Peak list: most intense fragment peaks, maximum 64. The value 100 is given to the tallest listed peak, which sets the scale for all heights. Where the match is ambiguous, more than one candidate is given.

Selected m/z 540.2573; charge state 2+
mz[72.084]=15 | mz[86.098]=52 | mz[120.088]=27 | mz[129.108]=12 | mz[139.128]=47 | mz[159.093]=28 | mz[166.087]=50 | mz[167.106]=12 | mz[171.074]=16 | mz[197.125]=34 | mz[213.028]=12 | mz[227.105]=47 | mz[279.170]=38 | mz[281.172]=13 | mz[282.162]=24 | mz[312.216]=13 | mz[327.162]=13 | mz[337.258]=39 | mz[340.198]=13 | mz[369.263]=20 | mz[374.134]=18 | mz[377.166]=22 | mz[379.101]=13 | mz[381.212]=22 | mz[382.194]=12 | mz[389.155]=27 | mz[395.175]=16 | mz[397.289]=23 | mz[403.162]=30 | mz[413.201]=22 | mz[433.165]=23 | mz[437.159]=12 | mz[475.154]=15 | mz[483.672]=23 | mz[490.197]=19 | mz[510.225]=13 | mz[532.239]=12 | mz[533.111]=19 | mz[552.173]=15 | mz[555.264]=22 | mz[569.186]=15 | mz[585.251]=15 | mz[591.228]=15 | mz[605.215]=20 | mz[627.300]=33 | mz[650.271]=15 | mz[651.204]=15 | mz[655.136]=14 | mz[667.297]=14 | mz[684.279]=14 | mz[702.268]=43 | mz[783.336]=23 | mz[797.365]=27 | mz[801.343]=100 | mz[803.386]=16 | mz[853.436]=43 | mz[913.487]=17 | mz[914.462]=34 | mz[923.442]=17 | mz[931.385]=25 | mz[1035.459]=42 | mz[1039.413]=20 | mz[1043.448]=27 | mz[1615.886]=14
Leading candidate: SEWSDPVIF (confidence 99%)
Molecular formula: C51H70N10O16
Theoretical neutral mass: 1078.4971 Da
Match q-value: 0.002
Source protein: Interleukin-21 receptor (IL21R, Q9HBE5)
Position in protein: 215-223
Species: Homo sapiens
Ions assigned: y1+ 166.087; y2+ 279.170; b3+ 403.162; b4+ 490.197; b5+ 605.215; b6+ 702.268; b7+ 801.343; b7-H2O+ 783.336; imm L/I 86.098; imm W 159.093

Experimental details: This one is from Homo sapiens. The peptides went into the measurement without being digested by a protease. Instrument used: TripleTOF 5600.